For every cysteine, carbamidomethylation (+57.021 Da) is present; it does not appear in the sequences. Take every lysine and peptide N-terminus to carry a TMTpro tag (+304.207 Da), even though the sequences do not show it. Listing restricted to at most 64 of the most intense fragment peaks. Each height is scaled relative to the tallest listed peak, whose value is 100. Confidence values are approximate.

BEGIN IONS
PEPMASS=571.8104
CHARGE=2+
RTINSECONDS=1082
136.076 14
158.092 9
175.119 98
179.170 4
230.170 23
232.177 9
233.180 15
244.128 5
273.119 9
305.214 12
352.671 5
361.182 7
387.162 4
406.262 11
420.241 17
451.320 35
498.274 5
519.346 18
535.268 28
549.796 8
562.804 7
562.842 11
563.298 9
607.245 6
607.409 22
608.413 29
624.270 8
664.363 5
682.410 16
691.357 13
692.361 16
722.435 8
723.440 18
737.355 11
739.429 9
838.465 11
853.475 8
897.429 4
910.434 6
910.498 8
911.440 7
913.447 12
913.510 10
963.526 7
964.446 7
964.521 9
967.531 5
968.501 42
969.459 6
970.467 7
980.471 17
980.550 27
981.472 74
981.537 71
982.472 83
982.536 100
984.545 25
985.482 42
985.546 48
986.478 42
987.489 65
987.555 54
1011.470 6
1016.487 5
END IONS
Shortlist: {"TLYGNDR": "firm"}
Modifications: only the fixed ones; Formula: C43[13C]7H80N12[15N]2O16; Precursor mass error: +0.9 ppm; Cleavages seen: 6 of 6; Protein match: Glutamate receptor ionotropic, kainate 3 (Grik3, B1AS29); Observed mass: 1141.606 Da; Residues whose order the peaks leave open: none
Identified fragments: 136.076 (Y immonium); 158.092 (y1-NH3); 175.119 (y1); 273.119 (y2-NH3); 305.214 (intact tag); 387.162 (y3-NH3); 406.262 (b1); 519.346 (b2); 562.804 (p-H2O 2+); 563.298 (p-NH3 2+); 607.245 (y5-NH3); 624.270 (y5); 682.410 (b3); 737.355 (y6); 739.429 (b4); 853.475 (b5); 968.501 (b6)

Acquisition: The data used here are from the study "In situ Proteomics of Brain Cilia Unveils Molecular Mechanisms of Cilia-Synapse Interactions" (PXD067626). The sample comes from Mus musculus. The proteins had been digested by trypsin. Method used for fragmentation: HCD.